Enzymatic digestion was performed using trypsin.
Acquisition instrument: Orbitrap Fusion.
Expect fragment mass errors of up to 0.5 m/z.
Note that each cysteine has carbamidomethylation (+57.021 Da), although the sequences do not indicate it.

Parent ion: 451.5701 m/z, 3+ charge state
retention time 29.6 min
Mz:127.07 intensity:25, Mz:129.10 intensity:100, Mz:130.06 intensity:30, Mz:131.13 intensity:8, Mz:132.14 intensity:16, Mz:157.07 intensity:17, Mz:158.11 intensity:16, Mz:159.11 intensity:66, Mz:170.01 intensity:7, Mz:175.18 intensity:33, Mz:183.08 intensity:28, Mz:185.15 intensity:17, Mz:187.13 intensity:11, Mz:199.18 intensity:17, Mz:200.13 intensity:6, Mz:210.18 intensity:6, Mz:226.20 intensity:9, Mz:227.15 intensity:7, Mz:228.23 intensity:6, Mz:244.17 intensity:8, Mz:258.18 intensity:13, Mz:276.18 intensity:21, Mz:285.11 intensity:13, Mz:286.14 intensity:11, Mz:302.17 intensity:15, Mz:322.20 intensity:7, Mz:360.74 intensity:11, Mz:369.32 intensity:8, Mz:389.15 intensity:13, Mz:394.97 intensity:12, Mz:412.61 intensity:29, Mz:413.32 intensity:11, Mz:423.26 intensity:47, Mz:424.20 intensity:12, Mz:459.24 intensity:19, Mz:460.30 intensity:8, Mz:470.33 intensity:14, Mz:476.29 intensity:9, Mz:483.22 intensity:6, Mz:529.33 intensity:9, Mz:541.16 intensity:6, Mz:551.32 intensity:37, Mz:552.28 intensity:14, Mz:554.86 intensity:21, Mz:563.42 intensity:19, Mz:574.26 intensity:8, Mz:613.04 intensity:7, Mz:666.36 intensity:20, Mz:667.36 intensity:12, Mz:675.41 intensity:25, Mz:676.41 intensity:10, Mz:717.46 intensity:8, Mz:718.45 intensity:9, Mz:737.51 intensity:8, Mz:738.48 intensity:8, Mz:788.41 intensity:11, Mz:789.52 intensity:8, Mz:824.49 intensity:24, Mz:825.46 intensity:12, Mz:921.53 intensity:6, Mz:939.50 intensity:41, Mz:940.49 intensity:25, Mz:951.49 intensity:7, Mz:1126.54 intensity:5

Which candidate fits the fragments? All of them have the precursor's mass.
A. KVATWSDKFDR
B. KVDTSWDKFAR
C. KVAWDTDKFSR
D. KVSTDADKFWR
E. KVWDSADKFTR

Final answer: E, KVWDSADKFTR.

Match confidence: very strong
Ion assignments: immonium W 159.11, y1 175.18, b2-H2O 210.18, b2 228.23, y2-H2O 258.18, y2 276.18, y6²⁺ 369.32, y7²⁺ 412.61, y3 423.26, y3+i 424.20, y8²⁺ 470.33, b4 529.33, y4 551.32, y4+i 552.28, y9²⁺ 563.42, y10²⁺ 613.04, y5 666.36, y6 737.51, y7 824.49, y7+i 825.46, y8-H2O 921.53, y8 939.50, y8+i 940.49